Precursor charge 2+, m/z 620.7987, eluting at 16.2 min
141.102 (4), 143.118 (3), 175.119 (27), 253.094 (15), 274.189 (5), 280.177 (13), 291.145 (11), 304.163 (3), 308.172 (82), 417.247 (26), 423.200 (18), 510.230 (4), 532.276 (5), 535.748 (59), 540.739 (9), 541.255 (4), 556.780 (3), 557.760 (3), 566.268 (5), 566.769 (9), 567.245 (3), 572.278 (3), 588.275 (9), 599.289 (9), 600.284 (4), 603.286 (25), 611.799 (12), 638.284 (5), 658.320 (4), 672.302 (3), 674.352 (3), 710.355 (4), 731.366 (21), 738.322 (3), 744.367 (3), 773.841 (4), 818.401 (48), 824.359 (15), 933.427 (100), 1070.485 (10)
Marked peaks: 175.119 [y1] | 304.163 [y2] | 417.247 [y3] | 532.276 [y4] | 674.352 [y6] | 731.366 [y7] | 818.401 [y8] | 933.427 [y9] | 1070.485 [y10] | 535.748 [y10(2+)] | 308.172 [b2] | 423.200 [b3] | 510.230 [b4] | 567.245 [b5] | 638.284 [b6] | 824.359 [b8] | 291.145 [b2-NH3] | 143.118 [a1] | 280.177 [a2] | 611.799 [precursor-H2O(2+)] | 253.094 [internal HD]
Proposed peptide: [Acetyl]-KHDSGAADLER
P(correct): 0.99
Other possibilities: none in contention
Modifications: acetylation on the N-terminus
Precursor error: -1.2 ppm
Intensity explained: 81%
Protein match: Huntingtin-interacting protein K (HYPK, Q9NX55)
Location: 27-37
Measured neutral mass: 1239.583 Da

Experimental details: The sample was prepared from Homo sapiens. Sample details: run type: fraction series; strain: Jurkat; material: cell lysate; extract: ubiquitinated peptides (COFRADIC enrichment); method: Q Exactive. Enzyme: trypsin. These are HCD spectra.